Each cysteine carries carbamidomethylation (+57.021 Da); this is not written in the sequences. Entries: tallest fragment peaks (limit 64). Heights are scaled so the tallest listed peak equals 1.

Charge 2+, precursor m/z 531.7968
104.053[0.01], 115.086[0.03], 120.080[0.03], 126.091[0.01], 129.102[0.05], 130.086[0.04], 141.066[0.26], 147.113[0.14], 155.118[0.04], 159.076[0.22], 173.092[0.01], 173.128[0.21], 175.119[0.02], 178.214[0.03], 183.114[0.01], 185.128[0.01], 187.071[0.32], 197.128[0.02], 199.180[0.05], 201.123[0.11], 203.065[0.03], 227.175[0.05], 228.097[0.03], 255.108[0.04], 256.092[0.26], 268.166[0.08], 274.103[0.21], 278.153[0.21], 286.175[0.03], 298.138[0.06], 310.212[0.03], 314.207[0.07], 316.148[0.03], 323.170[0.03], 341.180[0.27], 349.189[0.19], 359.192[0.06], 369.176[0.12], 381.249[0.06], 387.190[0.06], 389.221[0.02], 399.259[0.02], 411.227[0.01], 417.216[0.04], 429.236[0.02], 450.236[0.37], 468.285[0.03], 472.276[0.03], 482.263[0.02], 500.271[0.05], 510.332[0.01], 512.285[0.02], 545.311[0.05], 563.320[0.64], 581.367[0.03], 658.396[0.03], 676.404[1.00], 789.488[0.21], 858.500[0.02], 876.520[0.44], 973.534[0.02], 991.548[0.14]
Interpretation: ADSLLLTAMK [99%]
Mods: none
Calculated mass: 1061.5791 Da
Error: -0.0 ppm
Cleavages seen: 9 of 9
Measured neutral mass: 1061.579 Da
Stretches of unproven order: none
Fragment ions:
104.053 → imm(M)
129.102 → y1-H2O
130.086 → y1-NH3
147.113 → y1
159.076 → a2
173.092 → int. TA
173.128 → int. SL-CO
183.114 → int. SL-H2O
187.071 → b2
199.180 → int. LL-CO
201.123 → int. SL
203.065 → int. DS
227.175 → int. LL
256.092 → b3-H2O
268.166 → int. LTA-H2O
274.103 → b3
278.153 → y2
286.175 → int. LTA
298.138 → int. DSL-H2O
314.207 → int. SLL
316.148 → int. DSL
349.189 → y3
359.192 → a4
369.176 → b4-H2O
387.190 → b4
399.259 → int. LLTA
417.216 → int. LTAM
429.236 → int. DSLL
450.236 → y4
472.276 → a5
482.263 → b5-H2O
500.271 → b5
545.311 → y5-H2O
563.320 → y5
658.396 → y6-H2O
676.404 → y6
789.488 → y7
876.520 → y8
973.534 → y9-H2O
991.548 → y9

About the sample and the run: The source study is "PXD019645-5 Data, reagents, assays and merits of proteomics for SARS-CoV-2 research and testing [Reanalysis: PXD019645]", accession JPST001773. Cell lysate digested and fractionated offline (about 48 fractions); fractions analysed by LC-MS/MS on an Orbitrap Fusion Lumos, processed with MaxQuant. Digestion enzyme: trypsin. Instrument = Orbitrap Fusion Lumos.